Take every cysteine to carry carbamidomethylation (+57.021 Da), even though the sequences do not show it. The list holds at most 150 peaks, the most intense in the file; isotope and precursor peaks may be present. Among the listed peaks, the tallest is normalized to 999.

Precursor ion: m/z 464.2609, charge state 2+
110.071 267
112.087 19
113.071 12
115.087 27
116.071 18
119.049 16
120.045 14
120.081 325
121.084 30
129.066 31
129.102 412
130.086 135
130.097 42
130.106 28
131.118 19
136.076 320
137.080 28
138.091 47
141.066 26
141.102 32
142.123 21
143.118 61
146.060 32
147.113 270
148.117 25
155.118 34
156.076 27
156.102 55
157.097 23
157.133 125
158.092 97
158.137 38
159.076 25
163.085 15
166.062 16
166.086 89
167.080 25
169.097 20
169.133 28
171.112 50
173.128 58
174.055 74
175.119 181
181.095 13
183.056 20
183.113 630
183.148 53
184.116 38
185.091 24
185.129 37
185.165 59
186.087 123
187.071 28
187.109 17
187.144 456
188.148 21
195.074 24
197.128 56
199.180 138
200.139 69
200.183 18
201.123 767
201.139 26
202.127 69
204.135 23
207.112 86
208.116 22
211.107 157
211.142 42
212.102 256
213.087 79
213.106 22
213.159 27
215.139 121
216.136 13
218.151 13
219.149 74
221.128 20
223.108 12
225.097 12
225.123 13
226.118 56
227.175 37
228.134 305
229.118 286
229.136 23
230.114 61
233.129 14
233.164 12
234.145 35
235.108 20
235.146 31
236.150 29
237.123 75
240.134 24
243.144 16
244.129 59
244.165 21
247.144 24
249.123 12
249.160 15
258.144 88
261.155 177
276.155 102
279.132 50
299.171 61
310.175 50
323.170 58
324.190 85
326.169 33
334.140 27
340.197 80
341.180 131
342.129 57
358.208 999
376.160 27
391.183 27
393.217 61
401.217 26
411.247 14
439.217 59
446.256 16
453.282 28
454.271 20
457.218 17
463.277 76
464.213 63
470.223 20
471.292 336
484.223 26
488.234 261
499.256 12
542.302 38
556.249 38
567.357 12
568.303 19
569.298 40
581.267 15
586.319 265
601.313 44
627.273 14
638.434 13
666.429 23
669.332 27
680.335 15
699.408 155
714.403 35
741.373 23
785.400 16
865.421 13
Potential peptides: {"EVLDLPNK": "confident"}
PTMs: none | Chemical formula: C41H70N10O14 | Monoisotopic mass: 926.5073 Da | Intensity explained: 39% | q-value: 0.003 | Neutral mass: 926.507 Da
Matched peaks: y3 = 358.21, a2 = 201.12, y1-H2O = 129.10, y4 = 471.29, b2 = 229.12, y1 = 147.11, y5 = 586.32, y2 = 261.16, b2-H2O = 211.11, y6 = 699.41, y1-NH3 = 130.09, y3-NH3 = 341.18, b3-H2O = 324.19, y3-H2O = 340.20, a2 13C = 202.13, y2-NH3 = 244.13, b4-H2O = 439.22, y5-NH3 = 569.30, internal-DLP = 326.17, y1-H2O 13C = 130.11, y4-H2O = 453.28, y1 13C = 148.12, y5-H2O = 568.30, y2-H2O = 243.14

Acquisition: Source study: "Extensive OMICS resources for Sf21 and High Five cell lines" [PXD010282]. The study covers Spodoptera frugiperda and Trichoplusia ni. Conditions of this sample: strain: Sf21; material: cells; extract: tryptic peptides, high pH reversed-phase prefractionated; method: MaxQuant Andromeda peak list, HCD FTMS. Digest: trypsin. Fragments with a clear isotope pattern were recalculated as singly charged ions.